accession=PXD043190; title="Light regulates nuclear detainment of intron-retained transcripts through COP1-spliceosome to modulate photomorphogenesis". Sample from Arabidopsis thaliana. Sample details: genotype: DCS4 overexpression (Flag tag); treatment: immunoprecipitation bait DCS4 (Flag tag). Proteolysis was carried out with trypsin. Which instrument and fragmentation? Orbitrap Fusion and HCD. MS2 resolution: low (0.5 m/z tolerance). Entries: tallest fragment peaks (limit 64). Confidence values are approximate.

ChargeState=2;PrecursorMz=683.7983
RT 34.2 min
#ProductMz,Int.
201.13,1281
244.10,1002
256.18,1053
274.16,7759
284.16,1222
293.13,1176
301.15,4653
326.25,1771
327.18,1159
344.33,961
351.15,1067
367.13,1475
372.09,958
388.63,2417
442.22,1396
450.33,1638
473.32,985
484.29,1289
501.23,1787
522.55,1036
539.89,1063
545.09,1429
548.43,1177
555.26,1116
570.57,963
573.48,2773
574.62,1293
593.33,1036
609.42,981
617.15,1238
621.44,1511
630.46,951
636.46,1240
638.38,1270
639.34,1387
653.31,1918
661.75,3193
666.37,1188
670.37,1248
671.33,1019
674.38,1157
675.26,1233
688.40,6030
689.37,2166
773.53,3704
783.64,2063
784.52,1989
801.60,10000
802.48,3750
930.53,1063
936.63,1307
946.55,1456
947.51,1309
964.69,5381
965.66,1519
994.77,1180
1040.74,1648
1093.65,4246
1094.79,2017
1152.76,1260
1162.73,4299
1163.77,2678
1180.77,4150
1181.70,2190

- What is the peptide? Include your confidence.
  YHSNADLYESPA
Certainty: 99%

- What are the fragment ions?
  274.16: y3 | 301.15: b2 | 484.29: b4-18 | 548.43: y5-18 | 573.48: b5 | 574.62: b5 isotope | 675.26: precursor-18^2 | 688.40: b6 | 689.37: b6 isotope | 783.64: b7-18 | 801.60: b7 | 802.48: b7 isotope | 946.55: b8-18 | 964.69: b8 | 965.66: b8 isotope | 1093.65: b9 | 1094.79: b9 isotope | 1162.73: b10-18 | 1163.77: b10-18 isotope | 1180.77: b10 | 1181.70: b10 isotope